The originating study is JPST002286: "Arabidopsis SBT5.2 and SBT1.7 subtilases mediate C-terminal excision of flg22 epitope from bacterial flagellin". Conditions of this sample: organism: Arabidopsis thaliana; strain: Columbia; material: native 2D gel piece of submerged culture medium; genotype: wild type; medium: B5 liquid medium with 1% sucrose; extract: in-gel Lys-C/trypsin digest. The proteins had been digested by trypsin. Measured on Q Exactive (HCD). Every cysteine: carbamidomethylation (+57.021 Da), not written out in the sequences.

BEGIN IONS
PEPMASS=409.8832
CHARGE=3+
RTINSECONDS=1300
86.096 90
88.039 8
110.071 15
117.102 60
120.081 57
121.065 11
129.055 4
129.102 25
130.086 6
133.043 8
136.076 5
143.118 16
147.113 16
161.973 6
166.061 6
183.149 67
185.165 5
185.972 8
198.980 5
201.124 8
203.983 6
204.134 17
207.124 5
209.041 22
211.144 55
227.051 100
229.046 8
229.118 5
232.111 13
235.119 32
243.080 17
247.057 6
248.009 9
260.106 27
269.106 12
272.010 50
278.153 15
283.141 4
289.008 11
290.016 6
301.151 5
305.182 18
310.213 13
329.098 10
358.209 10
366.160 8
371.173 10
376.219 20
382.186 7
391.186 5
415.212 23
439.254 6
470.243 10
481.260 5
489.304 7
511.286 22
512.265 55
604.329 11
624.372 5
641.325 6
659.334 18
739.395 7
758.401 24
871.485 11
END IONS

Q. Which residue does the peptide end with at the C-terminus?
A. K (lysine).

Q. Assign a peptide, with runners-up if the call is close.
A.
1) VCPLVFPHMK [99%]

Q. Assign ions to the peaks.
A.
y1 147.113
y2 278.153
y3 415.212
y4 512.265
y5 659.334
y6 758.401
y7 871.485
b2 260.106
b4 470.243
y1-H2O 129.102
y1-NH3 130.086
a2 232.111
PLV internal 310.213
PHM internal 366.160
CPL internal 371.173
FPH internal 382.186
immonium L/I 86.096
immonium H 110.071
immonium F 120.081
immonium C(cam) 133.043

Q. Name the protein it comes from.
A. Uncharacterized GPI-anchored protein At1g61900 (At1g61900, Q8GUI4, Arabidopsis thaliana), residues 261 to 270; the same sequence is also encoded elsewhere (other genes: 3).

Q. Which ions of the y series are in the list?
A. y1, y2, y3, y4, y5, y6 and y7.

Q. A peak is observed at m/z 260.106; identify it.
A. At m/z 260.106 the ion is b2, which denotes the first 2 residues (VC), charge 1+.

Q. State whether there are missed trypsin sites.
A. There are none.